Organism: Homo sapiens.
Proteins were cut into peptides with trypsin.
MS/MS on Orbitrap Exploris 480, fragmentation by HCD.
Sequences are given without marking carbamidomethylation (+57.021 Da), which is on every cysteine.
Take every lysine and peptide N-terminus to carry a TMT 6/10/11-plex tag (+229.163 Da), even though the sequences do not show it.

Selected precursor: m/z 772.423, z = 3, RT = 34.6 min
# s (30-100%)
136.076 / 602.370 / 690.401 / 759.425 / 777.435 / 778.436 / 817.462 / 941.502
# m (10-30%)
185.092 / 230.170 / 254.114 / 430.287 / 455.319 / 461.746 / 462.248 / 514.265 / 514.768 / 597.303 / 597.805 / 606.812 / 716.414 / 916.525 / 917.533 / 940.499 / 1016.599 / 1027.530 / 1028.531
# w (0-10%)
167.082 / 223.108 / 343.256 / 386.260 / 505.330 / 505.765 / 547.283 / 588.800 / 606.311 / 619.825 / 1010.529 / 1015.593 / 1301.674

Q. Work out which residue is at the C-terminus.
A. E (glutamate).

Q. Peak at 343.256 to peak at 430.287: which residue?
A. That is a gap of 87.031, so it matches serine (S) (residue mass 87.032).

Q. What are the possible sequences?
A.
1. LSPYSYSTTAVVTNPKE (99%)

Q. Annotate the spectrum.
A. y3 (602.370); y4 (716.414); y5 (817.462); y6 (916.525); y7 (1015.593); b1 (343.256); b2 (430.287); b4 (690.401); b5 (777.435); b6 (940.499); b7 (1027.530); b5-18 (759.425); int(SP-18) (167.082); int(SP) (185.092); int(PK) (455.319); imm(Y) (136.076); tag ion (230.170); y6 M+1 (917.533)

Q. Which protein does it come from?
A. Transthyretin (TTR, P02766), residues 131 to 147.

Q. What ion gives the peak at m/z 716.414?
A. At m/z 716.414 the ion is y4, which denotes the last 4 residues (NPKE), charge 1+.